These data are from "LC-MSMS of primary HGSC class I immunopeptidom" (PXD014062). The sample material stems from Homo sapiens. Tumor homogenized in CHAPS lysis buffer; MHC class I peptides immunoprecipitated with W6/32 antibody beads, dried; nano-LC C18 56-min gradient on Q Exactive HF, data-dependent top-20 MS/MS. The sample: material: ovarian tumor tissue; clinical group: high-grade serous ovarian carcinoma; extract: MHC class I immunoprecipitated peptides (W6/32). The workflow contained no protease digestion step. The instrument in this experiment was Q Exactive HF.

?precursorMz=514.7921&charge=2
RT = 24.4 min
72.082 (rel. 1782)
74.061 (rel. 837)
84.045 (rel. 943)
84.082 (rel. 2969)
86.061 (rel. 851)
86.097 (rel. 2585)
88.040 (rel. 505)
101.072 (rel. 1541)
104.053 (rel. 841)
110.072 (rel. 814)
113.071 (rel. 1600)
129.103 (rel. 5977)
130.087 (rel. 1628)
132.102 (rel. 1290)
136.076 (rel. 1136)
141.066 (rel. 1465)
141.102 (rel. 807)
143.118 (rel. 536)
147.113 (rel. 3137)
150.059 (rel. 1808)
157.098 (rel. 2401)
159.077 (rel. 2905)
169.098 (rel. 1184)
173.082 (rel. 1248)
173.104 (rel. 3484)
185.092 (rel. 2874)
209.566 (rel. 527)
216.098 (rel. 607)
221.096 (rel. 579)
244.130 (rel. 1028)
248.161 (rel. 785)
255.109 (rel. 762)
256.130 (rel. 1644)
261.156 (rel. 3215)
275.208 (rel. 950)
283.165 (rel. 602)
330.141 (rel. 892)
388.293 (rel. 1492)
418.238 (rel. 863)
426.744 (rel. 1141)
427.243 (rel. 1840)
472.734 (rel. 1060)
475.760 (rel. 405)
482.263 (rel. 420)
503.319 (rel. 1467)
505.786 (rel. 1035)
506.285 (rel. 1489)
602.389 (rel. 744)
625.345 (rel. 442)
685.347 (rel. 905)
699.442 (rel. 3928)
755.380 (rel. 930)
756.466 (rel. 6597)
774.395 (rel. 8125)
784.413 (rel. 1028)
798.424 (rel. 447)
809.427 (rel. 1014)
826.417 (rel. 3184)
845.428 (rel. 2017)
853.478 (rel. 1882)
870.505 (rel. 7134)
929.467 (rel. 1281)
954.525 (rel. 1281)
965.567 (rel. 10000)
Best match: GTNGPVDLKK (confidence 99%)
Molecular formula: C44H77N13O15 | Explained intensity: 44% | Bonds covered: 8 of 9 | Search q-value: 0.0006
Fragment annotation: 72.08 (imm(V)), 74.06 (imm(T)), 84.08 (imm(K-NH3)), 86.10 (imm(L/I)), 88.04 (imm(D)), 129.10 (y1-H2O), 130.09 (y1-NH3), 141.07 (b2-H2O), 147.11 (y1), 159.08 (b2), 255.11 (b3-H2O), 275.21 (y2), 330.14 (b4), 388.29 (y3), 427.24 (y8-NH3++), 503.32 (y4), 505.79 (precursor-H2O++), 602.39 (y5), 699.44 (y6), 756.47 (y7), 853.48 (y8-NH3), 870.51 (y8), 954.53 (y9-NH3)